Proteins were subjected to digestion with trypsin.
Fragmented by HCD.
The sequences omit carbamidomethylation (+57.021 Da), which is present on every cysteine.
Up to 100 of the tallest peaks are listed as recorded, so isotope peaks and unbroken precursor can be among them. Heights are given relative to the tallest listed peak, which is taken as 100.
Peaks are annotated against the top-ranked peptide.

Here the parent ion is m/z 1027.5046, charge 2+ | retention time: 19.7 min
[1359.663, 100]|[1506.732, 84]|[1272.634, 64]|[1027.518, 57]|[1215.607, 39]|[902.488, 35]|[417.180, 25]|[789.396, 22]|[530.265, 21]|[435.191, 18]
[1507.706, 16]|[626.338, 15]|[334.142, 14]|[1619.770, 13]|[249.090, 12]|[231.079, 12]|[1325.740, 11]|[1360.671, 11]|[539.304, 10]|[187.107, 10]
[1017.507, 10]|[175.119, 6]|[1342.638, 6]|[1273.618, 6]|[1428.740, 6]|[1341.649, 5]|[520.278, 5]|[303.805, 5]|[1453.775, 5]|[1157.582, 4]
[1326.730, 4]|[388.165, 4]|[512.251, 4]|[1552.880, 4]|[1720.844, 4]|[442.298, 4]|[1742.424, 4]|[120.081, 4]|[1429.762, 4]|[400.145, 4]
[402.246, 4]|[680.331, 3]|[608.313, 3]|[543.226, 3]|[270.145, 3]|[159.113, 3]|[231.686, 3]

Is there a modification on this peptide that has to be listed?
Yes. Present: oxidation on M3.

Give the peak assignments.
| m/z | ion |
|---|---|
| 175.119 | y1 |
| 402.246 | y3 |
| 539.304 | y4 |
| 626.338 | y5 |
| 789.396 | y6 |
| 902.488 | y7 |
| 1017.507 | y8 |
| 1215.607 | y10 |
| 608.313 | y10++ |
| 1272.634 | y11 |
| 1359.663 | y12 |
| 680.331 | y12++ |
| 1506.732 | y13 |
| 1720.844 | y15 |
| 187.107 | b2 |
| 334.142 | b3 |
| 435.191 | b4 |
| 1341.649 | y12-H2O |
| 1342.638 | y12-NH3 |
| 270.145 | b3-CH4SO |
| 417.180 | b4-H2O |
| 530.265 | b5-H2O |
| 159.113 | a2 |
| 231.079 | internal M(ox)T-H2O |
| 249.090 | internal M(ox)T |
| 120.081 | imm(F) |
| 1360.671 | y12 isotope |

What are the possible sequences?
SVM(ox)TLFSGPTDIYSHQVR
Match confidence: confident

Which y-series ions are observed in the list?
y1, y3, y4, y5, y6, y7, y8, y10, y11, y12, y13 and y15.

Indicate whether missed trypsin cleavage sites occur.
Count: 0.